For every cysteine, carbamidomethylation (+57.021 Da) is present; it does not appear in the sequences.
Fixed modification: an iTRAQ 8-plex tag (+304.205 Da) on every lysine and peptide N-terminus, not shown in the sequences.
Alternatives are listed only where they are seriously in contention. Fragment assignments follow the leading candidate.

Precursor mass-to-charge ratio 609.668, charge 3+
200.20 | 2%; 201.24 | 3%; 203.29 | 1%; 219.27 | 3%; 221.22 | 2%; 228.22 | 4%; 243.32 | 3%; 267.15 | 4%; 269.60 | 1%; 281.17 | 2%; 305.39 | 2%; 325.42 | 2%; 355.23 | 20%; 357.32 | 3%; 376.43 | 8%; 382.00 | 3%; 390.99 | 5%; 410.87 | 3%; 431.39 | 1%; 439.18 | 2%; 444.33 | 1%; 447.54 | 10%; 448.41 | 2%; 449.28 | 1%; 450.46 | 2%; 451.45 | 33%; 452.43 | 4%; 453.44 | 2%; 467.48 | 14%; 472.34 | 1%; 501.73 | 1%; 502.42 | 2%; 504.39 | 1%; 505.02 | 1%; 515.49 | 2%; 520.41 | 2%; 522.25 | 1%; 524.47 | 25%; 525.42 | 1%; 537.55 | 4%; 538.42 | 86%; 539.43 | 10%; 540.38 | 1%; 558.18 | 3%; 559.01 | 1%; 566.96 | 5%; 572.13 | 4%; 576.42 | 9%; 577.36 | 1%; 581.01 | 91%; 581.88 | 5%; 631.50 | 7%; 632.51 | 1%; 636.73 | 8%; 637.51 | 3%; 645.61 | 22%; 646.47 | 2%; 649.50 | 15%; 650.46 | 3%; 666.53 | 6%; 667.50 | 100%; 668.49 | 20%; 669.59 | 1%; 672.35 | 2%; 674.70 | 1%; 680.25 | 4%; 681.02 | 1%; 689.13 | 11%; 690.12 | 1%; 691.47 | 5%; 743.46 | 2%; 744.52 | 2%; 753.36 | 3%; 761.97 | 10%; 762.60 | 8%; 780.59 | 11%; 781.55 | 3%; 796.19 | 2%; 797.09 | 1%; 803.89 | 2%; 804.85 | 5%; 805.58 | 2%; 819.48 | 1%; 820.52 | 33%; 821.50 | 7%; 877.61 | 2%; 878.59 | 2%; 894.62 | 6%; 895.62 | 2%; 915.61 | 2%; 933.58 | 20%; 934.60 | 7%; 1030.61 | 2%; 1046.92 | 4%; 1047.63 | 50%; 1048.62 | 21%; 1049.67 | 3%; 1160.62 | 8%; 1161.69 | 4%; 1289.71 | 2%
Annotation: y1 = 451.45 | y2 = 538.42 | y3 = 667.50 | y4 = 780.59 | y4^2+ = 390.99 | y5 = 894.62 | b1 = 376.43 | b3 = 576.42 | b4 = 691.47 | b5 = 820.52 | b5^2+ = 410.87 | b6 = 933.58 | b6^2+ = 467.48 | b7 = 1047.63 | b7^2+ = 524.47 | b8 = 1160.62 | b8^2+ = 581.01 | b9 = 1289.71 | b9^2+ = 645.61 | b10^2+ = 689.13 | y3-H2O = 649.50 | y4-H2O = 762.60 | y5-NH3 = 877.61 | b6-H2O = 915.61 | b7-H2O^2+ = 515.49 | b2 or y5^2+ = 447.54 | y1 isotope = 452.43 | y2 isotope = 539.43 | b3 isotope = 577.36 | y3 isotope = 668.49 | y4 isotope = 781.55 | b5 isotope = 821.50 | y5-NH3 isotope = 878.59 | y5 isotope = 895.62 | b6 isotope = 934.60 | b7 isotope = 1048.62 | b8 isotope = 1161.69
Putative peptide: AAEDELNIESK, 0.99
Calculated monoisotopic mass: 1825.9883 Da; Backbone bonds with an ion: 9 of 10

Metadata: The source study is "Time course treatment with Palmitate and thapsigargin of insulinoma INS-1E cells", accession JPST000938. The origin of the sample is Rattus rattus. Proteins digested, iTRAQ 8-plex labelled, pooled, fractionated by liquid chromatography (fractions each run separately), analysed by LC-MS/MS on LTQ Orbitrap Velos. Protease: trypsin. Spectra from LTQ Orbitrap Velos, fragmentation method CID. Fragment m/z values are accurate only to about 0.5.